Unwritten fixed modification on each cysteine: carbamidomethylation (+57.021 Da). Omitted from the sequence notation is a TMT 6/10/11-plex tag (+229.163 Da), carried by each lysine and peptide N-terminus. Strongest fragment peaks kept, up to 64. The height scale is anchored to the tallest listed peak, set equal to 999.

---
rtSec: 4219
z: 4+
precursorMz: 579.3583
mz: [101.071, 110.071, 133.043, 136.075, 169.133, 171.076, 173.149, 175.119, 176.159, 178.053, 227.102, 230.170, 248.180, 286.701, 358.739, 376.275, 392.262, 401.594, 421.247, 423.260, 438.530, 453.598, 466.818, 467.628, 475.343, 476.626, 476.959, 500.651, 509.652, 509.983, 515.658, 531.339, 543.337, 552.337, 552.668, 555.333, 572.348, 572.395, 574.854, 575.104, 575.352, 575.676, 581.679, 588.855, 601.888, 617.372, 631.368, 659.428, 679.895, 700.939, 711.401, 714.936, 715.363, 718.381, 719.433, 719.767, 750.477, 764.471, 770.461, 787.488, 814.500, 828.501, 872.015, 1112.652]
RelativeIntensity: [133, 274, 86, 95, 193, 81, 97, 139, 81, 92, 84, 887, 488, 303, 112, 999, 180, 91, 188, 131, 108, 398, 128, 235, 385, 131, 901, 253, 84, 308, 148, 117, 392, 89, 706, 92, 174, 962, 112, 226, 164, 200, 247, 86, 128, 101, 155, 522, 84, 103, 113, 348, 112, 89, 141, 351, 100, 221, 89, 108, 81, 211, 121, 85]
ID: KEEKPEVQSPVK
Posterior probability: 99%
Formula: C93[13C]16H184N20[15N]4O29 | Monoisotopic mass: 2313.4079 Da | Backbone bonds with an ion: 9 of 11 | Protein match: (E3-independent) E2 ubiquitin-conjugating enzyme UBE2O (Ube2o, Q6ZPJ3) | Position in protein: 885-896 | Taxon: Mus musculus
Labelled peaks: 101.071 = imm(Q), 227.102 = int PE, 230.170 = cleaved tag, 286.701 = y(3)++, 358.739 = b(2)++, 376.275 = y(1)+, 401.594 = b(4)+++, 423.260 = b(3)++, 475.343 = y(2)+, 476.959 = b(6)+++, 509.983 = b(7)+++, 552.668 = b(8)+++, 572.395 = y(3)+, 574.854 = parent-H2O++++, 575.104 = parent-NH3++++, 575.352 = parent-NH3++++ isotope, 581.679 = b(9)+++, 601.888 = b(4)++, 659.428 = y(4)+, 714.936 = b(6)++, 764.471 = b(7)++, 770.461 = y(5)-NH3+, 787.488 = y(5)+, 828.501 = b(8)++, 872.015 = b(9)++, 1112.652 = y(8)+

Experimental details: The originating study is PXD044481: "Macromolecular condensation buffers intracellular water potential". organism=Mus musculus. Primary mouse lung fibroblasts were adapted for two weeks to different temperatures and medium osmolarities to study proteome and phosphoproteome adaptation to changes in water potential. Ten samples (five conditions in duplicate) were TMT-labelled, pooled and fractionated. Recorded for this sample: material: primary lung fibroblasts; tmt channels: control, hypoosmotic, hyperosmotic, low temperature, high temperature (duplicates) mixed in one run. The protease here was trypsin. The peptide ions were fragmented by HCD; the mass spectrometer was Q Exactive.